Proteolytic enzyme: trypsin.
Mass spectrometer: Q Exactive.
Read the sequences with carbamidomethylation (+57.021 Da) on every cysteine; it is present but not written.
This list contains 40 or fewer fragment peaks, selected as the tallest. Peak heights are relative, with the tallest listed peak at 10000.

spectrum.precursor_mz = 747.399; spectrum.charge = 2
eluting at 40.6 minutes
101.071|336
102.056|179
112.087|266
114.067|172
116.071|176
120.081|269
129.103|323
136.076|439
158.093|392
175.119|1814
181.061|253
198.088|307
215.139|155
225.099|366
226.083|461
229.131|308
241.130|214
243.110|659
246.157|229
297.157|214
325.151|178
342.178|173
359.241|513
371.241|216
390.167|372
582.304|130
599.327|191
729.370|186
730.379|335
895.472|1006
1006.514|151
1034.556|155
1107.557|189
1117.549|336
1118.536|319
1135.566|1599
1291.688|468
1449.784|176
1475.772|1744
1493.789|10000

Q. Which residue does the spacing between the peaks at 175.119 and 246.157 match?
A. gap=71.038; residue=alanine (A); residue mass=71.037

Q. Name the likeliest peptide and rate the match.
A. QNVTRFPYEIAR
Confidence: 99%
Next best: none close

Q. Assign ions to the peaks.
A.
- precursor, 1493.79
- y1, 175.12
- b9, 1135.57
- y7, 895.47
- b2, 243.11
- y3, 359.24
- b2-17, 226.08
- immonium Y, 136.08
- y1-17, 158.09
- int. PYE, 390.17
- b2-18, 225.10
- b9-18, 1117.55
- a1, 101.07
- b9-17, 1118.54
- y2-17, 229.13
- immonium F, 120.08
- immonium R-17, 112.09
- y2, 246.16
- b5, 599.33
- a9, 1107.56
- b6-17, 729.37
- immonium E, 102.06
- b3-17, 325.15
- b3, 342.18
- b8, 1006.51
- b5-17, 582.30

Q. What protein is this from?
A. 4-hydroxybutyryl-CoA dehydratase/vinylacetyl-CoA-Delta-isomerase (HMPREF9195_01869, A0AA87NQI7, Treponema medium), residues 371 to 382.

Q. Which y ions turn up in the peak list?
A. y1, y2, y3 and y7.

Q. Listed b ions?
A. b2, b3, b5, b8 and b9.